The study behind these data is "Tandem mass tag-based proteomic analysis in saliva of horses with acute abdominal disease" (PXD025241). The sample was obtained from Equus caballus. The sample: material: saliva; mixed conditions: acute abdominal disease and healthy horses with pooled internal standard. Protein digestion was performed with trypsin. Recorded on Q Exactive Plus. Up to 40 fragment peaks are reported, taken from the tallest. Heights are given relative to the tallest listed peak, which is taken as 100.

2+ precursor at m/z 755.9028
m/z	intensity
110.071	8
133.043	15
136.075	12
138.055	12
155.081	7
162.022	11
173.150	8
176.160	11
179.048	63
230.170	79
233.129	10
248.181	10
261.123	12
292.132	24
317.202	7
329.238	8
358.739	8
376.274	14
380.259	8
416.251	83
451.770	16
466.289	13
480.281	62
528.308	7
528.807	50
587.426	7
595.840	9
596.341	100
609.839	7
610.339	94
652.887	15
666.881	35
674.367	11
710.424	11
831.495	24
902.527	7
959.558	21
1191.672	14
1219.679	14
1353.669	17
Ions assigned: 179.048 y1, 292.132 y2, 587.426 b1, 831.495 b3, 902.527 b4, 451.770 b4^2, 959.558 b5, 480.281 b5^2, 528.807 b6^2, 1219.679 b7, 610.339 b7^2, 666.881 b8^2, 1191.672 a7, 155.081 int GP, 233.129 int PY-CO, 261.123 int PY, 133.043 imm(C(cam)), 136.075 imm(Y), 230.170 intact tag
Leading candidate: (tmt)-K(tmt)EDAGPYLC(cam)
Certainty: confident, 99%
Modifications: a TMT 6/10/11-plex tag on the N-terminus, a TMT 6/10/11-plex tag on K1 and carbamidomethylation on C9
Chemical formula: C61[13C]8H109N13[15N]2O20S
Error: +0.5 ppm
Matched intensity: 60%
Backbone bonds with an ion: 7 of 8
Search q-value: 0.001
Protein: Polymeric immunoglobulin receptor (PIGR, A0A9L0T780)
Position in protein: 416-424
Observed mass: 1509.791 Da
Peptide ends: one end was not made by the enzyme
Order not fixed by the main ion series: E2-D3